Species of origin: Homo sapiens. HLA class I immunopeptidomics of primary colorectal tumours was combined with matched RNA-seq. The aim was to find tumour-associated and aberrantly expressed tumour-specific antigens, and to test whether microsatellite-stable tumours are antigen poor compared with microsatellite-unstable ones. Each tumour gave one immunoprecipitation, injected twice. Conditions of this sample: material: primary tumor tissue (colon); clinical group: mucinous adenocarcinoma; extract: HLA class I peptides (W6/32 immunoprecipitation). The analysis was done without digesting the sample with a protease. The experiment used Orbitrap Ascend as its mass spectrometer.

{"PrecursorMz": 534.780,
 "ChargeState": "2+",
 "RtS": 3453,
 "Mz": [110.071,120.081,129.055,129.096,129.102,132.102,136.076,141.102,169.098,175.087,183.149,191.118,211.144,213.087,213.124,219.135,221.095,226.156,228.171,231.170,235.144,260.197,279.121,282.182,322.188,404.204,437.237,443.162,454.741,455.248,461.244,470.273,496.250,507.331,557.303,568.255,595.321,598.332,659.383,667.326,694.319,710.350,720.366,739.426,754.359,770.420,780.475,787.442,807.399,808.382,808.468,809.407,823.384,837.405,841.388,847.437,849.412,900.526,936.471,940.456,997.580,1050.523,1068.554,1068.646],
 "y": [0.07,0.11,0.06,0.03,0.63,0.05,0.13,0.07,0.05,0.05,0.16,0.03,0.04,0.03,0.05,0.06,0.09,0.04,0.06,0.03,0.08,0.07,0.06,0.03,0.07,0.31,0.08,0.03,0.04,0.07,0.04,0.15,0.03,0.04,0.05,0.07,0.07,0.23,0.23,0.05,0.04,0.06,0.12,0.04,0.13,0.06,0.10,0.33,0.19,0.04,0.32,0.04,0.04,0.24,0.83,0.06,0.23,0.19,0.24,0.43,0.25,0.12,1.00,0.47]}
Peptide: KVSSVMDRF
Conf.: secure, 99%
Molecular formula: C46H77N13O14S; Calculated monoisotopic mass: 1067.5434 Da; Explained intensity: 31%; Bond coverage: 6 of 8; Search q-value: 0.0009; From protein: Charged multivesicular body protein 1a (CHMP1A, Q9HD42); Protein positions: 107-115; Taxon: Homo sapiens
Assignments: {"322.188": "y2", "568.255": "y4", "667.326": "y5", "754.359": "y6", "841.388": "y7", "940.456": "y8", "228.171": "b2", "823.384": "y7-H2O", "211.144": "b2-NH3", "1068.554": "prec", "120.081": "immonium F"}